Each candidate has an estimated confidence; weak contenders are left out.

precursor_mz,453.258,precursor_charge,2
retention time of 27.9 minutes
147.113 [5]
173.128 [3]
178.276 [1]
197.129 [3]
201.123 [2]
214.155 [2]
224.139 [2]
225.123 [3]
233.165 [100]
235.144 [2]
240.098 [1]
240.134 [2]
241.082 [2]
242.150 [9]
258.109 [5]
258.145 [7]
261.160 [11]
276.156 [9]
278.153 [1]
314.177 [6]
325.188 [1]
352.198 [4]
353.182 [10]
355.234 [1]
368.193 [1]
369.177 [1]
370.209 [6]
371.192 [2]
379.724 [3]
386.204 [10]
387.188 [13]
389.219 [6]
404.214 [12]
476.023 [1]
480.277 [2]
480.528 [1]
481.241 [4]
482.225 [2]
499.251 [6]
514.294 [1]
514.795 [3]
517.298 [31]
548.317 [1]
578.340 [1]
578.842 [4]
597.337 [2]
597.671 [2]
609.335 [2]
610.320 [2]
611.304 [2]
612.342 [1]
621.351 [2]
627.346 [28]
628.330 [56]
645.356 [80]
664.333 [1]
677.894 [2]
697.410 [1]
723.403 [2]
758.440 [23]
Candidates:
1) FIQLQEK | 0.99
Modifications: none; Explained intensity: 86%; Bond coverage: 6 of 6; Order not shown by the fragments: none
Peak annotations: [(147.113, "y1"), (214.155, "int. IQ-CO"), (233.165, "a2"), (240.098, "int. QE-H2O"), (242.150, "int. IQ"), (258.109, "int. QE"), (258.145, "y2-H2O"), (261.160, "b2"), (276.156, "y2"), (314.177, "y5-H2O^2"), (353.182, "int. LQE-H2O"), (355.234, "int. IQL"), (370.209, "int. QLQ"), (371.192, "int. LQE"), (379.724, "y6^2"), (386.204, "y3-H2O"), (387.188, "y3-NH3"), (389.219, "b3"), (404.214, "y3"), (499.251, "int. QLQE"), (517.298, "y4"), (627.346, "y5-H2O"), (628.330, "y5-NH3"), (645.356, "y5"), (758.440, "y6")]

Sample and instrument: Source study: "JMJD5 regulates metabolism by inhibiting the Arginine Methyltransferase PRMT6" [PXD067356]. Organisms in this study: Homo sapiens and Mus musculus. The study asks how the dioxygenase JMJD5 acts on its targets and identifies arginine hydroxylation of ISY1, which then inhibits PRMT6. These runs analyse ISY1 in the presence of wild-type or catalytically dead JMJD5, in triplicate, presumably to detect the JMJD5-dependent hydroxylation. Experimental condition: genotype: JMJD5 catalytically dead mutant. The proteins underwent trypsin digestion. Measured on Orbitrap Fusion Lumos (HCD).